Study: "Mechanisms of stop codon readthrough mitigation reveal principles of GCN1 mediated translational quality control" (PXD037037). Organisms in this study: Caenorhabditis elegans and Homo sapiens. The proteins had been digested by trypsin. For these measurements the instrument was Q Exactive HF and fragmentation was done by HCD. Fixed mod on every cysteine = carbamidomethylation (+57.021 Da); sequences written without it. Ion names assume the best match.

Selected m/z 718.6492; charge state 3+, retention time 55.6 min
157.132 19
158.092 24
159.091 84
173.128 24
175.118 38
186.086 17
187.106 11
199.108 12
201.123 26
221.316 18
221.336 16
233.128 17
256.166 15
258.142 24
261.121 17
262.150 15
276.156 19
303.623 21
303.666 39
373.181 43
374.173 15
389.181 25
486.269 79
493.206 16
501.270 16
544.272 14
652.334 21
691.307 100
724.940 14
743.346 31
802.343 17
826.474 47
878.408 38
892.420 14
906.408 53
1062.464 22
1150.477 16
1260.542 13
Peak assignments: 276.156 y(2) +Q(deam)K, 493.206 y(4) +GC, 691.307 y(6) +PT, 1062.464 y(9) +ENQ, 373.181 b(3) +RSE, 486.269 b(4) +I, 743.346 b(6) +PC, 906.408 b(7) +Y, 258.142 y(2)-H2O, 802.343 y(7)-NH3, 199.108 internal PT, 159.091 imm(W)
Peptide: RSEIPCYWENQPTGCQ(deam)K - almost certain
PTMs: deamidation on Q16
Calculated monoisotopic mass: 2152.9306 Da
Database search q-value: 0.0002
Stretches of unproven order: R1-E3, P5-C6, E9-Q11, P12-T13, G14-C15, Q16-K17